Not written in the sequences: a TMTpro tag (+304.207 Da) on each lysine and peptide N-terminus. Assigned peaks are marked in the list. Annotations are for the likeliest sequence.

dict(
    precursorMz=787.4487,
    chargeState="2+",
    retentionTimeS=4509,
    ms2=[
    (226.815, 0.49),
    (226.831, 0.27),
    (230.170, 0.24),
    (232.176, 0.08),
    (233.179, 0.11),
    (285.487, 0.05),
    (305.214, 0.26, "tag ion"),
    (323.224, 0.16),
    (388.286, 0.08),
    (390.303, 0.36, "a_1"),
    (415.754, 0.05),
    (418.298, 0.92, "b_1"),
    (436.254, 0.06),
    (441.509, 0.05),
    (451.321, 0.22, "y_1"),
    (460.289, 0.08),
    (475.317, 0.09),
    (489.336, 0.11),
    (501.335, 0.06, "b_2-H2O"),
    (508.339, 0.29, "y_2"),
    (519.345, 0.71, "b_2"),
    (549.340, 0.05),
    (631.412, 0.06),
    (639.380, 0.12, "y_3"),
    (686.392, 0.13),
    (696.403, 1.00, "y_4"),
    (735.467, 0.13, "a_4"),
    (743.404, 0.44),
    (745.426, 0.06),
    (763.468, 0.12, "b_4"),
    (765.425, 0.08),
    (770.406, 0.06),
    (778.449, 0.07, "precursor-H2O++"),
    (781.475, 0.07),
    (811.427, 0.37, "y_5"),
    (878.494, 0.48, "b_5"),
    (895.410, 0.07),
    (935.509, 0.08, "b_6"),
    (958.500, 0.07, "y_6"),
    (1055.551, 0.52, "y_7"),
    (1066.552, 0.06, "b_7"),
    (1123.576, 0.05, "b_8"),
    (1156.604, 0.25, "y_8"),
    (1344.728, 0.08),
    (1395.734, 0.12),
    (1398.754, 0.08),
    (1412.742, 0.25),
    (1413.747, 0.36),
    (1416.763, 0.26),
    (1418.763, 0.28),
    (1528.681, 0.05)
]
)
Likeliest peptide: ITPFN(deam)GMGK - 99%
Modifications: deamidation on N5
Formula: C59[13C]14H118N12[15N]4O19S
Error: -0.2 ppm
Share of listed intensity explained: 58%
Bonds covered: 8 of 8
From protein: Dihydrolipoyl dehydrogenase (lpdA, Q6MJP0)
Measured neutral mass: 1572.883 Da
Stretches of unproven order: none

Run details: The proteins were cleaved with trypsin. Mass spectrometer used: Orbitrap Fusion Lumos.